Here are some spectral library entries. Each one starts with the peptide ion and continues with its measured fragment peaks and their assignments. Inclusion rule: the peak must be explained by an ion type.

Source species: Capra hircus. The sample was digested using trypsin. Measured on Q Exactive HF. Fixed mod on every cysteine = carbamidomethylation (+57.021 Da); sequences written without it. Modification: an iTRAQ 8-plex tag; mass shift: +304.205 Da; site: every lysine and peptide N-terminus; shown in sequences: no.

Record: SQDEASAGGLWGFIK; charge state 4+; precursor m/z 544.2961
451.313 1.00 (y1)
159.091 0.88 (W immonium)
635.326 0.56 (b3)
564.398 0.32 (y2)
764.369 0.29 (b4)
102.055 0.26 (E immonium)
392.240 0.21 (b1)
520.299 0.19 (b2)
1107.520 0.16 (b9)
768.486 0.16 (y4)
305.208 0.15 (whole tag)
835.406 0.14 (b5)
245.077 0.12 (internal-DE)
904.424 0.11 (b6-H2O)
101.071 0.09 (Q immonium)
736.373 0.07 (a4)
159.076 0.07 (internal-AS)
922.434 0.06 (b6)
282.704 0.06 (y2++)
1220.601 0.05 (b10)
502.289 0.05 (b2-H2O)
1089.513 0.05 (b9-H2O)
711.463 0.05 (y3)
131.082 0.05 (internal-AS-CO)
273.119 0.05 (internal-SAGG)
618.303 0.04 (b3-NH3)
216.097 0.04 (internal-SAG)
954.559 0.04 (y5)
Confidence: 0.99

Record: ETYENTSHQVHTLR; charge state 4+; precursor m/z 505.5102
136.076 1.00 (Y immonium)
110.071 0.54 (H immonium)
434.252 0.37 (b1)
102.055 0.25 (E immonium)
535.302 0.23 (b2)
175.119 0.23 (y1)
753.447 0.22 (y6)
517.285 0.20 (b2-H2O)
526.313 0.19 (y4)
625.379 0.19 (y5)
389.252 0.15 (y3)
977.537 0.08 (y8)
890.496 0.08 (y7)
288.202 0.07 (y2)
225.098 0.07 (internal-SH)
406.260 0.06 (a1)
607.366 0.05 (y5-H2O)
698.363 0.05 (b3)
736.408 0.04 (y6-NH3)
305.211 0.04 (whole tag)
Confidence: 0.99

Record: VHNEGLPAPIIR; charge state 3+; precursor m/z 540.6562
110.071 1.00 (H immonium)
666.431 0.86 (y6)
404.278 0.84 (b1)
271.174 0.48 (b2++)
328.194 0.41 (b3++)
498.340 0.34 (y4)
421.225 0.31 (b5++)
175.119 0.28 (y1)
141.103 0.21 (internal-PA-CO)
392.715 0.19 (b4++)
481.314 0.18 (y4-NH3)
836.534 0.17 (y8)
169.098 0.14 (internal-PA)
211.144 0.14 (internal-LP)
569.377 0.14 (y5)
376.284 0.12 (a1)
412.713 0.12 (b5-NH3++)
183.149 0.11 (internal-LP-CO)
244.093 0.11 (internal-NE)
283.105 0.11 (internal-NEG-H2O)
513.343 0.10 (a2)
252.109 0.10 (internal-HN)
301.114 0.10 (internal-NEG)
249.674 0.09 (y4++)
841.445 0.08 (b5)
965.584 0.08 (y9)
379.235 0.07 (internal-LPAP)
438.175 0.07 (internal-HNEG)
266.151 0.07 (internal-PAP)
288.204 0.06 (y2)
649.408 0.06 (y6-NH3)
324.228 0.06 (internal-PII)
1079.629 0.06 (y10)
401.289 0.05 (y3)
384.202 0.05 (b4-NH3++)
655.378 0.04 (b3)
226.083 0.04 (internal-NE-H2O)
477.768 0.04 (b6++)
779.509 0.03 (y7)
412.219 0.03 (b5-H2O++)
282.181 0.03 (internal-LPA)
552.350 0.03 (y5-NH3)
102.055 0.03 (E immonium)
383.708 0.03 (b4-H2O++)
Confidence: 0.99

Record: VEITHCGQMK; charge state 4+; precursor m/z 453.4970
110.071 1.00 (H immonium)
451.316 0.65 (y1)
104.053 0.45 (M immonium)
404.277 0.40 (b1)
305.208 0.31 (whole tag)
533.320 0.26 (b2)
102.055 0.22 (E immonium)
729.439 0.18 (b4-H2O)
646.400 0.15 (b3)
747.449 0.15 (b4)
582.356 0.12 (y2)
101.071 0.09 (Q immonium)
133.043 0.08 (C(cam) immonium)
376.282 0.08 (a1)
399.145 0.07 (internal-THC)
551.287 0.07 (b7++)
927.458 0.06 (y5)
442.761 0.06 (b5++)
Confidence: 0.99

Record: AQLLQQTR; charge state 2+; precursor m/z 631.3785
175.119 1.00 (y1)
376.245 0.80 (b1)
886.509 0.77 (y7)
504.306 0.71 (b2)
617.386 0.59 (b3)
101.071 0.53 (Q immonium)
758.448 0.47 (y6)
532.280 0.43 (y4)
645.369 0.38 (y5)
158.093 0.30 (y1-NH3)
112.087 0.28 (R-NH3 immonium)
589.388 0.23 (a3)
Confidence: 0.95